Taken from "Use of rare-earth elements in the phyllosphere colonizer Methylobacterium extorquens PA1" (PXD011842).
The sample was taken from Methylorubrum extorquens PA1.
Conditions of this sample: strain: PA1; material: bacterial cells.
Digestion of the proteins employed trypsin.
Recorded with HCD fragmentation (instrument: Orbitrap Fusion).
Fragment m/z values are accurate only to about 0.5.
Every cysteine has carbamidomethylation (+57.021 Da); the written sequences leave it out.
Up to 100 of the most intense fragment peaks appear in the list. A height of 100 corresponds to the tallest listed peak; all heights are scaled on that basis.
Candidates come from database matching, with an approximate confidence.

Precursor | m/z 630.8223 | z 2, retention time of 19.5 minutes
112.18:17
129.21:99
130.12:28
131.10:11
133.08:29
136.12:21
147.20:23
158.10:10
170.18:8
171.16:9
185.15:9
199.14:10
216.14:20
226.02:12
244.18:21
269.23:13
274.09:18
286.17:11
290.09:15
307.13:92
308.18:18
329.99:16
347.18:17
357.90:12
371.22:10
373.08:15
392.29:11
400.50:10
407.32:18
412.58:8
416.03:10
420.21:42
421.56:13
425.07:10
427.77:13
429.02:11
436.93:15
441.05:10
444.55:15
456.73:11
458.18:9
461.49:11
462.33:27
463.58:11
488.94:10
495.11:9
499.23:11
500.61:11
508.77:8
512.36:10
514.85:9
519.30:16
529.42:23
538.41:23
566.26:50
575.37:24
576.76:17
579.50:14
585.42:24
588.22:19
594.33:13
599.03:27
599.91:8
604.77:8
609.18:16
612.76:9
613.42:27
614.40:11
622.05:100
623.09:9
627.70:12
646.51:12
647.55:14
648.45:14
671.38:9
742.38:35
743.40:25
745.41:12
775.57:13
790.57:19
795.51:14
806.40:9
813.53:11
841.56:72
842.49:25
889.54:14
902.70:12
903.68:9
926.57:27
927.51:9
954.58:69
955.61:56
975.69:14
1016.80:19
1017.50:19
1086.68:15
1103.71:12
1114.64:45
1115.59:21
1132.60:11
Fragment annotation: 622.05 prec-H2O++, 129.21 y1-H2O, 307.13 y2, 841.56 b8, 954.58 b9, 566.26 y10++, 1114.64 b10, 420.21 y3, 742.38 b7, 613.42 b6, 842.49 b8 isotope, 147.20 y1, 1115.59 b10 isotope, 519.30 y4, 975.69 y9, 648.45 y5, 269.23 b2-NH3, 745.41 y7-NH3, 499.23 b4, 614.40 b6 isotope, 286.17 b2
ID: ERNVGGEVLCK
P(correct): 0.99
Mods: only the fixed ones
Calculated monoisotopic mass: 1259.6292 Da
Bonds covered: 8 of 10
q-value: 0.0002
Protein match: Small ribosomal subunit protein uS8 (rpsH, A0A1S1PAI5)
Residues: 119-129
Measured neutral mass: 1259.630 Da
Residues whose order the peaks leave open: N3-V4